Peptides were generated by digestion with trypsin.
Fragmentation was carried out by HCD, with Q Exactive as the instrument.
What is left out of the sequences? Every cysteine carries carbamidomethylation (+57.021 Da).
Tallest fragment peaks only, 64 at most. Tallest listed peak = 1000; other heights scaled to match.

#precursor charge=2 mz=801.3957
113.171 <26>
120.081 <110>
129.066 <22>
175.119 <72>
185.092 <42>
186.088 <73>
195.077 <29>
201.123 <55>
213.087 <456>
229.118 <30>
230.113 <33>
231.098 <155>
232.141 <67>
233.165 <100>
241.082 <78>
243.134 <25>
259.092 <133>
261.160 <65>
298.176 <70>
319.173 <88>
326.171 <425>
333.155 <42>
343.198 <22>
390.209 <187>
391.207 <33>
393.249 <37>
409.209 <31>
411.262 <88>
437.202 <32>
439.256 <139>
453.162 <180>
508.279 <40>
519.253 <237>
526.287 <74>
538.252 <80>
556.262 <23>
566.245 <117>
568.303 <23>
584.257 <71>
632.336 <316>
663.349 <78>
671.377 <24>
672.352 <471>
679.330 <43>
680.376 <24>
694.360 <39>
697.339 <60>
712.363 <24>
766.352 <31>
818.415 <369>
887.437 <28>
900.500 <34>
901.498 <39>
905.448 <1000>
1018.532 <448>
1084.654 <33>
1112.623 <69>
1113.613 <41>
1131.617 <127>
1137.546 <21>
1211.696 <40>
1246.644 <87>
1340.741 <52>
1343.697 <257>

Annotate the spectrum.
175.119 = y(1)+ | 185.092 = PD-CO internal | 201.123 = LS internal | 213.087 = PD internal | 229.118 = DL internal | 231.098 = a(2)+ | 232.141 = y(2)+ | 241.082 = b(2)-H2O+ | 243.134 = LE internal | 259.092 = b(2)+ | 319.173 = y(3)+ | 326.171 = PDL internal | 390.209 = y(4)+ | 439.256 = PDLL internal | 453.162 = b(4)-H2O+ | 519.253 = y(5)+ | 526.287 = PDLLS internal | 556.262 = a(5)+ | 566.245 = b(5)-H2O+ | 584.257 = b(5)+ | 632.336 = y(6)+ | 663.349 = y(12)-H2O++ | 672.352 = y(12)++ | 679.330 = b(6)-H2O+ | 697.339 = b(6)+ | 712.363 = PDLLSW internal | 818.415 = y(7)+ | 887.437 = y(8)-H2O+ | 905.448 = y(8)+ | 1018.532 = y(9)+ | 1113.613 = y(10)-H2O+ | 1131.617 = y(10)+ | 1246.644 = y(11)+ | 1343.697 = y(12)+

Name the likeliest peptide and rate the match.
EEPDLLSWLEASGR (confidence 99%)

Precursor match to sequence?
The calculated m/z is 801.3939, so the error is +2.2 ppm.